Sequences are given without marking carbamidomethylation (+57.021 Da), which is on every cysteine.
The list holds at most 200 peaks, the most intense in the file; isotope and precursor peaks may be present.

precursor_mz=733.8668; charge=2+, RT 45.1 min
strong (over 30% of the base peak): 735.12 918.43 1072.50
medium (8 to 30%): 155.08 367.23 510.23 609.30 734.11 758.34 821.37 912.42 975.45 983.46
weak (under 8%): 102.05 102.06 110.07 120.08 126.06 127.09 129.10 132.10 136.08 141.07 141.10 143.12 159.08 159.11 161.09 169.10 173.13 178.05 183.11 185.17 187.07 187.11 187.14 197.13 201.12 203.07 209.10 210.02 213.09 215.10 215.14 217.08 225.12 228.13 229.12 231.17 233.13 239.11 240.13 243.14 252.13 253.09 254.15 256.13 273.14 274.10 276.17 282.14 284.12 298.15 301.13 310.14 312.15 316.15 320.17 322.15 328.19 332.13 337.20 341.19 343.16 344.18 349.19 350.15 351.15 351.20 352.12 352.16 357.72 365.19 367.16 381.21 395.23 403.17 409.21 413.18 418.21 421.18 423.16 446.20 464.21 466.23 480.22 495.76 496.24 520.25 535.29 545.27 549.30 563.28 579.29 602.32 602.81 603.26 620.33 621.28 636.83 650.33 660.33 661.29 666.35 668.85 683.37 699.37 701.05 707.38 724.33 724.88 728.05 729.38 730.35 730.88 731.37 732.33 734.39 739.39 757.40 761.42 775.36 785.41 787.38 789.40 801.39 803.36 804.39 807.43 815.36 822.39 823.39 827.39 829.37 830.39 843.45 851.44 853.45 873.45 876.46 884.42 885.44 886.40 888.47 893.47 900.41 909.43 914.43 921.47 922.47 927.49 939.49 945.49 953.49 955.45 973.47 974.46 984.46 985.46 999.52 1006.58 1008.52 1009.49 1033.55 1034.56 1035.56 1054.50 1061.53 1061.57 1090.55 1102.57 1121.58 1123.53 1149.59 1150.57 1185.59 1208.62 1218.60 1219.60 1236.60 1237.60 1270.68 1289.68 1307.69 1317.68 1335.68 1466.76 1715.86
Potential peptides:
1. (-17.03)-QLGLPGPPDVPDHAA, probability 99%
PTMs: cyclisation to pyroglutamate on the N-terminus
Error: -0.7 ppm
Bonds covered: 12 of 14
Species: Homo sapiens
Labelled peaks:
m/z 110.07: H immonium
m/z 127.09: internal-PG-CO
m/z 155.08: internal-PG
m/z 161.09: y2
m/z 187.11: internal-DV-CO
m/z 197.13: a2
m/z 209.10: internal-HA
m/z 213.09: internal-PD
m/z 215.10: internal-DV
m/z 225.12: b2
m/z 252.13: internal-PGP
m/z 253.09: internal-DH
m/z 254.15: a3
m/z 282.14: b3
m/z 298.15: y3
m/z 310.14: internal-PPD
m/z 312.15: internal-PDV
m/z 349.19: internal-PGPP
m/z 350.15: internal-PDH
m/z 351.15: internal-PDH M+1
m/z 367.16: internal-GPPD
m/z 367.23: a4
m/z 395.23: b4
m/z 409.21: internal-PPDV
m/z 413.18: y4
m/z 421.18: internal-PDHA
m/z 464.21: internal-PGPPD
m/z 510.23: y5
m/z 549.30: b6
m/z 563.28: internal-PGPPDV
m/z 609.30: y6
m/z 621.28: internal-PPDVPD
m/z 661.29: internal-PDVPDH
m/z 724.33: y7
m/z 803.36: y8-H2O
m/z 821.37: y8
m/z 900.41: y9-H2O
m/z 918.43: y9
m/z 939.49: b10-H2O
m/z 975.45: y10
m/z 1054.50: y11-H2O
m/z 1072.50: y11
m/z 1185.59: y12

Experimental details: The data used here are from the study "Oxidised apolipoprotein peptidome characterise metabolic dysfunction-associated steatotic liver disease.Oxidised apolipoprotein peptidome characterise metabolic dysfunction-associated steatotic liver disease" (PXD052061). organism=Homo sapiens. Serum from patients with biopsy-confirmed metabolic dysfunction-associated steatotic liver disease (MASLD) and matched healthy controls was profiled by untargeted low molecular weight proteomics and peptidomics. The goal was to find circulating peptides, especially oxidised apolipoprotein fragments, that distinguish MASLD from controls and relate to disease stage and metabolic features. Serum extracted with two acetonitrile-based methods (low molecular weight proteomics with trypsin digestion; endogenous peptidomics); untargeted LC-MS/MS on Q Exactive, label free, analysed with PEAKS. Sample details: material: serum. No protease step here; the peptides were measured undigested. For these measurements the instrument was Q Exactive.